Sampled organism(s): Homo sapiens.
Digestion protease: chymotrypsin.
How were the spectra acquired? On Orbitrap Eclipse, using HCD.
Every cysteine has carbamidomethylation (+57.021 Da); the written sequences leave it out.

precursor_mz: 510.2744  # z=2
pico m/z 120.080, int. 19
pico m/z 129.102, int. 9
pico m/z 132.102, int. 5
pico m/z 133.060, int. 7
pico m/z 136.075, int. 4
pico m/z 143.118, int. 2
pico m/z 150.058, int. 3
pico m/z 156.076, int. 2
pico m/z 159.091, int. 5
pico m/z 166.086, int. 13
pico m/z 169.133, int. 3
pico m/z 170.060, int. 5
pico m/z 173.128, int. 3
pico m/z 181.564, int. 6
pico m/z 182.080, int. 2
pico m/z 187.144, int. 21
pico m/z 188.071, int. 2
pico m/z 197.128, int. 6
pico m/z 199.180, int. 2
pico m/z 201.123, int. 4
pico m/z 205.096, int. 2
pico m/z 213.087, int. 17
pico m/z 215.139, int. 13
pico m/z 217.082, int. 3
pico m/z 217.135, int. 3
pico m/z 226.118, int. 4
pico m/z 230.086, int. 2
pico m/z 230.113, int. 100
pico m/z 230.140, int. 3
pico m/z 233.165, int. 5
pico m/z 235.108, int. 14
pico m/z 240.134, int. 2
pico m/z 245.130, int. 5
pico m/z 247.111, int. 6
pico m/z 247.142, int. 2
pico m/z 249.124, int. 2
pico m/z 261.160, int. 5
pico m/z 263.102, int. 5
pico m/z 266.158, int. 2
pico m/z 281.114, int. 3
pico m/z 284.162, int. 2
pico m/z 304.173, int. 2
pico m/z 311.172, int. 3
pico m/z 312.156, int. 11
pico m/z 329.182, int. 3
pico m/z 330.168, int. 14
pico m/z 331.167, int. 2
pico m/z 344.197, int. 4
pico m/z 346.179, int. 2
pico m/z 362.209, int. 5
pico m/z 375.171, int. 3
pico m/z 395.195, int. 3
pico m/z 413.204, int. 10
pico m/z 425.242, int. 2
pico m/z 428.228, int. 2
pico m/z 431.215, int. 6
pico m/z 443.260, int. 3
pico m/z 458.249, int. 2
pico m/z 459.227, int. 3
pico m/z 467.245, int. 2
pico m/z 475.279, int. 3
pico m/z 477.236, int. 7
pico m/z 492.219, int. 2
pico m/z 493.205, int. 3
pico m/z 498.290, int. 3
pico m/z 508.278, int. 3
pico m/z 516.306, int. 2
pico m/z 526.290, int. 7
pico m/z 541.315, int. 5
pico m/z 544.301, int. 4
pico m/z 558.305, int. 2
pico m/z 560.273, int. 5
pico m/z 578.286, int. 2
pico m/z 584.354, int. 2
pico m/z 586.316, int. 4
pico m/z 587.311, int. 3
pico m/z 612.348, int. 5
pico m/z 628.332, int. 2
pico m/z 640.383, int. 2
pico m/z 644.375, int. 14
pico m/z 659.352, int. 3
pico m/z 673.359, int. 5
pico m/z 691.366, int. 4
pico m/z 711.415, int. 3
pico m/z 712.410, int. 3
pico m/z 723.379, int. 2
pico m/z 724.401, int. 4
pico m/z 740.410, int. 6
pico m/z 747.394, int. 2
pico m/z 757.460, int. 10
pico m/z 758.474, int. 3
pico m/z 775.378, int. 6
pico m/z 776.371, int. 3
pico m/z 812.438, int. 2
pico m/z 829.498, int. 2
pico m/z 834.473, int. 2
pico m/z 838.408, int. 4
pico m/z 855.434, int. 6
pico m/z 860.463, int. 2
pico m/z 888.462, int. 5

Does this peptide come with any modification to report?
No, none.

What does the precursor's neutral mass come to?
1018.534 Da, found by subtracting 1.00728 from the m/z and multiplying the difference by 2.

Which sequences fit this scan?
TLDTIFVPN (prob. 0.99)

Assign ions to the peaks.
{"y1": 133.060, "y2": 230.113, "y3": 329.182, "b2": 215.139, "b3": 330.168, "b4": 431.215, "b5": 544.301, "b6": 691.366, "y2-NH3": 213.087, "y3-H2O": 311.172, "y4-NH3": 459.227, "b2-H2O": 197.128, "b3-H2O": 312.156, "b4-H2O": 413.204, "b5-H2O": 526.290, "b6-H2O": 673.359, "a2": 187.144, "a5": 516.306, "internal DT": 217.082, "internal IF-CO": 233.165, "internal FV": 247.142, "internal IF": 261.160, "internal FVP": 344.197, "internal TIF": 362.209, "internal DTIF": 477.236, "imm. F": 120.080}

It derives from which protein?
Non-selective voltage-gated ion channel VDAC3 (VDAC3, Q9Y277), residues 98 to 106.

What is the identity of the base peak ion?
The annotation at m/z 230.113 is y2, which stands for the last 2 residues (PN), charge 1+.